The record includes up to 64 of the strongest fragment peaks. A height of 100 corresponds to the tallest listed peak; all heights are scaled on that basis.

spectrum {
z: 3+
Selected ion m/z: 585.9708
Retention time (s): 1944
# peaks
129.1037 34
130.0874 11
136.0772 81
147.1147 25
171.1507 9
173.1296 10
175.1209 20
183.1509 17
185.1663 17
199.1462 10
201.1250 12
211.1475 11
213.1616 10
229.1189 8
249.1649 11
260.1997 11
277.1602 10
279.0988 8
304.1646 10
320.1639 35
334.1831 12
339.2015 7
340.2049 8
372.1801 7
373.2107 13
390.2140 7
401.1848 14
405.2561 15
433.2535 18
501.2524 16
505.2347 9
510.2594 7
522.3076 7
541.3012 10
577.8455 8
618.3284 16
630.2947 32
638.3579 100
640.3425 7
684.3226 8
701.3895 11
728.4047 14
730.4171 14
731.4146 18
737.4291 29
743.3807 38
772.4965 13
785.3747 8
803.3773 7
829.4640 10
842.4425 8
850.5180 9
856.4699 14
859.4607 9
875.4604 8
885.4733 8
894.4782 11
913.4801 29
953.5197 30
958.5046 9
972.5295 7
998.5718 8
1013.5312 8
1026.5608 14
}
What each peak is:
y1 +R	175.1209
y3 +YY	501.2524
y4 +E	630.2947
y5 +I	743.3807
y6 +L	856.4699
y7 +P	953.5197
b7	803.3773
b6-H2O	684.3226
imm(Y)	136.0772
Likeliest peptide: AYHTQTTPLIEYYR
Chance of being right: 90%
Also possible: none
PTMs: none; Molecular formula: C81H118N20O24; Calculated monoisotopic mass: 1754.8628 Da; Explained intensity: 24%; Bond coverage: 6 of 13; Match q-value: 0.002; Source protein: Adenylate kinase 2, mitochondrial (AK2, P54819); Position in protein: 189-202; Organism: Homo sapiens; Measured neutral mass: 1754.891 Da; Order not shown by the fragments: A1-T7

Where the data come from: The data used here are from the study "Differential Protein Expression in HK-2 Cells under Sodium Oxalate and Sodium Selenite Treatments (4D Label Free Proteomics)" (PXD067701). The sample under study is from Homo sapiens. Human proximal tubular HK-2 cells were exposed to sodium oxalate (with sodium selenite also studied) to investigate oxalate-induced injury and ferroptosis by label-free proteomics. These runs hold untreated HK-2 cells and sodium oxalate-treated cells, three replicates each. The protease here was trypsin. Spectra were acquired by HCD fragmentation; the instrument was Q Exactive.